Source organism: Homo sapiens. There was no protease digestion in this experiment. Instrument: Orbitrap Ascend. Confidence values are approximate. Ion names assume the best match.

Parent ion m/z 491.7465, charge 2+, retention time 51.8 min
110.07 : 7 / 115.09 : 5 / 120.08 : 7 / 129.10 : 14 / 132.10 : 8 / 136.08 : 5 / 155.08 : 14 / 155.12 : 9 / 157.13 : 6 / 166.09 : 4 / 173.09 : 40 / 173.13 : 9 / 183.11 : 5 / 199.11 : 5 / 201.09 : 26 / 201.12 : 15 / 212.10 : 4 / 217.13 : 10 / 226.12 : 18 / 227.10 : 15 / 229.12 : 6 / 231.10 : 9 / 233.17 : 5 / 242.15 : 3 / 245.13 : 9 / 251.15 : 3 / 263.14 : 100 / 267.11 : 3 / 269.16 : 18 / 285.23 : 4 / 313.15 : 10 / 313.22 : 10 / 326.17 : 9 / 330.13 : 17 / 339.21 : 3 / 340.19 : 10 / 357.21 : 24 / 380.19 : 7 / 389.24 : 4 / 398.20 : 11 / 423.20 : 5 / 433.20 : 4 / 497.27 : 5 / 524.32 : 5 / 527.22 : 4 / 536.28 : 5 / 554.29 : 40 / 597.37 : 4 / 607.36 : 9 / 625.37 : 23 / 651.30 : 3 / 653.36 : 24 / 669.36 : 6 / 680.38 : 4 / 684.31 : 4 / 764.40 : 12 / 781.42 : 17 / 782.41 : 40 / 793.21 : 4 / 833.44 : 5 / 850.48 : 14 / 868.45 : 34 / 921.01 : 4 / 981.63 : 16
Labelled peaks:
  132.10 y1
  269.16 y2
  398.20 y3
  497.27 y4
  554.29 y5
  653.36 y6
  782.41 y7
  201.09 b2
  330.13 b3
  251.15 y2-H2O
  380.19 y3-H2O
  536.28 y5-H2O
  764.40 y7-H2O
  173.09 a2
  423.20 int GVEH
  110.07 imm(H)
Top candidate: AEEVGVEHL, 99%
Mods: none; Elemental formula: C42H67N11O16; Share of listed intensity explained: 34%; Cleavages seen: 7 of 8; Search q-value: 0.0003; Species: Homo sapiens; Precursor neutral mass: 981.478 Da; Order not fixed by the main ion series: A1-E2